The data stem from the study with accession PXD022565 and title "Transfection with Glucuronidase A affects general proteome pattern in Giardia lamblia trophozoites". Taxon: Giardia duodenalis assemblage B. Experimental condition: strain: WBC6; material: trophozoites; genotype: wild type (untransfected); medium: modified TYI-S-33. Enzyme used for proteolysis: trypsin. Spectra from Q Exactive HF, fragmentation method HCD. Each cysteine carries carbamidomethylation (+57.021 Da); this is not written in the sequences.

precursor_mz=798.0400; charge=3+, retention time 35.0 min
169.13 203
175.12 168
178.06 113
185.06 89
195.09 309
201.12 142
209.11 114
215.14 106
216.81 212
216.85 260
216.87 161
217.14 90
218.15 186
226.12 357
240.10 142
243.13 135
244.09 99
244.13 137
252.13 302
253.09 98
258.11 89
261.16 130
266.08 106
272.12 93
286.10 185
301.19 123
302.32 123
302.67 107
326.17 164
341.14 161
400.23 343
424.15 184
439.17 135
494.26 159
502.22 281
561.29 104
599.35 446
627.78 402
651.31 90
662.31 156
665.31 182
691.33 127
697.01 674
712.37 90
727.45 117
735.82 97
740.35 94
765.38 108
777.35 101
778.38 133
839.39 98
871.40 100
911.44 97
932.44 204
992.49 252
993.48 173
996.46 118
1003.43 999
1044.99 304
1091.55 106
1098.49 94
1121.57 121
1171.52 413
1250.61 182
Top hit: DSTPQDANEAIECSFKPQINK
Confidence in the match: 90%
PTMs: only the fixed ones | Chemical formula: C100H158N28O38S | Calculated mass: 2391.1013 Da | Bonds covered: 8 of 20 | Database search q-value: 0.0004 | Residues the ladder does not order: D1-T3, D6-I11, C13-F15, P17-I19, N20-K21
Ion assignments: 185.06 b2-H2O, 243.13 y4-NH3++, 244.13 y2-NH3, 261.16 y2, 286.10 b3-H2O, 561.29 y9++, 599.35 y5, 697.01 y18+++, 727.45 y6, 932.44 y16++, 996.46 y17++, 1044.99 y18++, 1121.57 y9, 1250.61 y10